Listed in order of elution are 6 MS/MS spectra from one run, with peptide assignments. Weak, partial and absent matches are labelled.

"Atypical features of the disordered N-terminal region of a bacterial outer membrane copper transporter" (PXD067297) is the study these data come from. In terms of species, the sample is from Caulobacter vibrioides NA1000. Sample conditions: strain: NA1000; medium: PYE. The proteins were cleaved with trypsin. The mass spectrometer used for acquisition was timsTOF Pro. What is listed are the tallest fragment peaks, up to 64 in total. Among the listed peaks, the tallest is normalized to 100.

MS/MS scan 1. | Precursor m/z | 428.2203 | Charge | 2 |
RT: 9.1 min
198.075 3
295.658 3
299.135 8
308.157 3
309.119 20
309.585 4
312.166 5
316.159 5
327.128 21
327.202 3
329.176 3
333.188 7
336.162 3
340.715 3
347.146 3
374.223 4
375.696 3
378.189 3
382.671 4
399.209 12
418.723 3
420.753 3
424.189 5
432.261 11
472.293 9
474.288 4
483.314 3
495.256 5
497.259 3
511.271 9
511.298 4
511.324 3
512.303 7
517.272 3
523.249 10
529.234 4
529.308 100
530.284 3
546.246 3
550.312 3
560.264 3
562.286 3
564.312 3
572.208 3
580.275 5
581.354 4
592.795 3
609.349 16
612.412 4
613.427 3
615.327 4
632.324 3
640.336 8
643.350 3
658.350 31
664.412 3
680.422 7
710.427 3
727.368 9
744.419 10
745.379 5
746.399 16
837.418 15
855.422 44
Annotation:
mz,ion
333.188,y3 +GTR
432.261,y4 +V
529.308,y5 +P
658.350,y6 +E
727.368,y7 +S[Dehydrated]
327.128,b3 +QS[Dehydrated]E
424.189,b4 +P
523.249,b5 +V
580.275,b6 +G
316.159,y3-NH3
511.298,y5-H2O
640.336,y6-H2O
309.119,b3-H2O
299.135,a3
495.256,a5
Sequence: QS[Dehydrated]EPVGTR (more likely than not, 80%)

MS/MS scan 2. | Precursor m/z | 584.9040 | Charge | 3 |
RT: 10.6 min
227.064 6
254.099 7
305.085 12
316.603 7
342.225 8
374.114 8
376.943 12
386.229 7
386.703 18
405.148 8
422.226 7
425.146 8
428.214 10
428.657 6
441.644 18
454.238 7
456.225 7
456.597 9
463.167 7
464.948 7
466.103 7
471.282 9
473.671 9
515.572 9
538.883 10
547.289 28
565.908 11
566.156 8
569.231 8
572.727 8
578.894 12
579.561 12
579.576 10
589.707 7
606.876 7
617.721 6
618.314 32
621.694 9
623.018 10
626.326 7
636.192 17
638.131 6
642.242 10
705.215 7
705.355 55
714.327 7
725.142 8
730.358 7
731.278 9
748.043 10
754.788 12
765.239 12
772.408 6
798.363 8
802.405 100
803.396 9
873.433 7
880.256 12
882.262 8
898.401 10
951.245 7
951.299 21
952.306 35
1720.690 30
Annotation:
mz,ion
547.289,y7
618.314,y8 +A
705.355,y9 +S
802.405,y10 +P
873.433,y11 +A
454.238,b4
636.192,b5 +E[Cation:Fe]
765.239,b6 +E
880.256,b7 +D
951.299,b8 +A
428.214,y11-H2O^2+
374.114,b6-H2O^2+
578.894,p-H2O^3+
Sequence: ARPEEEDAPSAGGAAGSK and an iron(III) ion in place of three protons (+52.911 Da), position not fixed by the fragments (about even, 40%)

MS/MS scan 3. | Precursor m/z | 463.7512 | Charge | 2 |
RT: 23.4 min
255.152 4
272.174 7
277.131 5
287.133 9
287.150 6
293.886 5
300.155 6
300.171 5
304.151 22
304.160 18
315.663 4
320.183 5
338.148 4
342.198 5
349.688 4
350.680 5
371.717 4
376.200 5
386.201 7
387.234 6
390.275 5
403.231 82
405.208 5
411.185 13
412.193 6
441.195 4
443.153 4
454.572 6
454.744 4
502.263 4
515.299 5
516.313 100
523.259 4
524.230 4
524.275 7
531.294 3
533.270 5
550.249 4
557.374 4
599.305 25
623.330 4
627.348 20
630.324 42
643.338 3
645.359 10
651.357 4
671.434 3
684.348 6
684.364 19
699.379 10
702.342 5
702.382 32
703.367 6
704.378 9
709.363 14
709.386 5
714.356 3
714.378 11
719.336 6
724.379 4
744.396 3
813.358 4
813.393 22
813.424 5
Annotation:
mz,ion
304.160,y2 +ER
403.231,y3 +V
516.313,y4 +I
627.348,y5 +E[Dehydrated]
684.364,y6 +G
300.155,b3 +EIG
411.185,b4 +E[Dehydrated]
524.275,b5 +I
623.330,b6 +V
287.133,y2-NH3
386.201,y3-NH3
454.744,p-H2O^2+
342.198,internal IVE
Sequence: EIGE[Dehydrated]IVER (about even, 55%); E[Dehydrated]IGEIVER (less likely, 35%)
Localization is not certain.
Species: Caulobacter vibrioides

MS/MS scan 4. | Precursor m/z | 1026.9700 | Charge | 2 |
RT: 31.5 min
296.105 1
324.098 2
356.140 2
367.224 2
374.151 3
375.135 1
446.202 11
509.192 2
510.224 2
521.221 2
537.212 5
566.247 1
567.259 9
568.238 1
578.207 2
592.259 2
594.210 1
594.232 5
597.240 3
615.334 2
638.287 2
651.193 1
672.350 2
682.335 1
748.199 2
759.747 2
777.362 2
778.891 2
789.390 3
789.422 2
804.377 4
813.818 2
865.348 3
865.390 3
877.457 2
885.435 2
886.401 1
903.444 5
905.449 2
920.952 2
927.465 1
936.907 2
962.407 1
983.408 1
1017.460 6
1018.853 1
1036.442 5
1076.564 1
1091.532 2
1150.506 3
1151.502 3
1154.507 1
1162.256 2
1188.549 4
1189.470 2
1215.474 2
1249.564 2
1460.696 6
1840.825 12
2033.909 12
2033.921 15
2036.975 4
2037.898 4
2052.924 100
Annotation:
mz,ion
567.259,y4
865.390,y7 +PNS
1036.442,y9 +GN
1150.506,y10 +N
1249.564,y11 +V
374.151,b3 +NVC[Carbamidomethyl]
537.212,b4 +Y
594.232,b5 +G
804.377,b7 +PL
903.444,b8 +V
1188.549,b11 +NGN
962.407,y8-NH3
510.224,y9-NH3^2+
356.140,b3-H2O
885.435,b8-H2O
886.401,b8-NH3
2052.924,p
1151.502,y10 iso1
Sequence: NVC[Carbamidomethyl]YGPLVNGNPNSPYC[Carbamidomethyl]K (highly likely, 90%)
Species: Caulobacter vibrioides

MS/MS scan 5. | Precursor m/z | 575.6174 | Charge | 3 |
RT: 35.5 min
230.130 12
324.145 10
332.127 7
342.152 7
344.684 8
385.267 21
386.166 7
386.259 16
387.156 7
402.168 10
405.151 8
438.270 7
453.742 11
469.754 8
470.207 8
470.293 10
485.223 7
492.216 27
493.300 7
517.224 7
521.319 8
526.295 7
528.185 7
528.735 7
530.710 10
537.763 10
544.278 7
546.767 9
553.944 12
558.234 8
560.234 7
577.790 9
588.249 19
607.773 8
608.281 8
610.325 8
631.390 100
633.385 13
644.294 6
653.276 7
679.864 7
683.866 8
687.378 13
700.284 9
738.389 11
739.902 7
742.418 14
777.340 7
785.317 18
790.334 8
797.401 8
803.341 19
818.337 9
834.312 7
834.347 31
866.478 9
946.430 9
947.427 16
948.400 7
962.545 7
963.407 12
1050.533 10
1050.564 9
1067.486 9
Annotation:
mz,ion
631.390,y5
739.902,y12^2+
797.401,y13^2+ +D
803.341,b7
402.168,b7^2+
742.418,y6-NH3
785.317,b7-H2O
948.400,b8-H2O
Sequence: MDDRTPSYQFVPIR (more likely than not, 65%)

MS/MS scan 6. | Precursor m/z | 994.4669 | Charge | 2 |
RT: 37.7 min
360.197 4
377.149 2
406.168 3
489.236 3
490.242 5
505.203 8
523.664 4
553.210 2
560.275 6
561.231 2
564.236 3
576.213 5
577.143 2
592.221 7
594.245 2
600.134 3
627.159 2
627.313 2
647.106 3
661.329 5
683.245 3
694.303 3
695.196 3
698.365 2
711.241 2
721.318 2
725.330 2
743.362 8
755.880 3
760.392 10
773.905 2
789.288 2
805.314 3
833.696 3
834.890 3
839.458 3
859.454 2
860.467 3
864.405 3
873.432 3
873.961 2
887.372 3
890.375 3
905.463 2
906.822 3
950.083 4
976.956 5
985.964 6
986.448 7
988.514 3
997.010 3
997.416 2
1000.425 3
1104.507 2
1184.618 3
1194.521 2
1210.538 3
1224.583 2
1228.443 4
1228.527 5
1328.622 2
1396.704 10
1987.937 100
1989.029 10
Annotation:
mz,ion
360.197,y3 +QGR
489.236,y4 +E
560.275,y5 +A
661.329,y6 +T
760.392,y7 +V
859.454,y8 +V
988.514,y9 +Q[Deamidated]
1184.618,y11 +PV
1396.704,y13 +PD
505.203,b4
592.221,b5 +S
1000.425,b9
1228.527,b11 +Q[Deamidated]V
743.362,y7-NH3
864.405,y16-NH3^2+
1210.538,b11-H2O
564.236,a5
985.964,p-NH3^2+
Sequence: NEFNSPDPVQ[Deamidated]VVTAEQGR (almost certain, 99%)
Species: Caulobacter vibrioides